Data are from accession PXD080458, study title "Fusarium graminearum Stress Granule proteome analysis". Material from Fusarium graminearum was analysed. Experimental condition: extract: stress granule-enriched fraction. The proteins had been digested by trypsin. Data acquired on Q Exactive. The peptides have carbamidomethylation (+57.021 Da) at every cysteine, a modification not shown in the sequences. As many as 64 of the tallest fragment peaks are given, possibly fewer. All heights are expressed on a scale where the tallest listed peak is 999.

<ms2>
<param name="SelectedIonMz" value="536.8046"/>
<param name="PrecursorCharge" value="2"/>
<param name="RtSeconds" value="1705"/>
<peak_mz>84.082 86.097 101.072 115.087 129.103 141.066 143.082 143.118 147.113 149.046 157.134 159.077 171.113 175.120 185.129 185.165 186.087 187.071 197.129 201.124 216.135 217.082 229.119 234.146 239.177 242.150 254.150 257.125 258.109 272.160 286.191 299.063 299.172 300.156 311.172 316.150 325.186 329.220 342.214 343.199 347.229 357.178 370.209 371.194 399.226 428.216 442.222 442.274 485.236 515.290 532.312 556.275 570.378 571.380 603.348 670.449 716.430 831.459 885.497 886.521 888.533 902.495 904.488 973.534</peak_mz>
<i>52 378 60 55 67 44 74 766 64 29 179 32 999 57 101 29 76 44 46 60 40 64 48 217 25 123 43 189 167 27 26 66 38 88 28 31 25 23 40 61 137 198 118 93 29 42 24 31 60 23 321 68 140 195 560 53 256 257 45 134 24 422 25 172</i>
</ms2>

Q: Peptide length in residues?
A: It contains 11 residues.

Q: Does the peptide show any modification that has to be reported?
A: No modification to report.

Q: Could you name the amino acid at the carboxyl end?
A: Lysine (K)

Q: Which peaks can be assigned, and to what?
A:
147.113 y1 +K
234.146 y2 +S
347.229 y3 +I
532.312 y5 +GQ
603.348 y6 +A
716.430 y7 +I
831.459 y8 +D
902.495 y9 +A
973.534 y10 +A
171.113 b2 +VA
242.150 b3 +A
357.178 b4 +D
129.103 y1-H2O
216.135 y2-H2O
329.220 y3-H2O
143.118 a2
115.087 internal AA-CO
143.082 internal AA
157.134 internal IA-CO
159.077 internal AD-CO
185.129 internal IA
186.087 internal GQ
187.071 internal AD
201.124 internal IS
229.119 internal DI
257.125 internal AGQ
258.109 internal AAD
299.172 internal GQI
300.156 internal ADI
370.209 internal IAGQ
371.194 internal AADI
84.082 immonium K-NH3
86.097 immonium L/I
101.072 immonium Q

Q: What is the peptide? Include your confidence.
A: VAADIAGQISK
Assignment confidence: high, 99%

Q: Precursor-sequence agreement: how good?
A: The computed m/z is 536.8035; the error is therefore +2.1 ppm.

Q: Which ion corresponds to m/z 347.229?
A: At m/z 347.229: y3, corresponding to the last 3 residues (ISK), charge 1+.

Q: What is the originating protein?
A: Phospho-2-dehydro-3-deoxyheptonate aldolase (FUG_LOCUS145574, A0A2H3FI92, Gibberella zeae), residues 297 to 307.

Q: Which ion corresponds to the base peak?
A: The peak at m/z 171.113 belongs to b2, i.e. the first 2 residues (VA), charge 1+.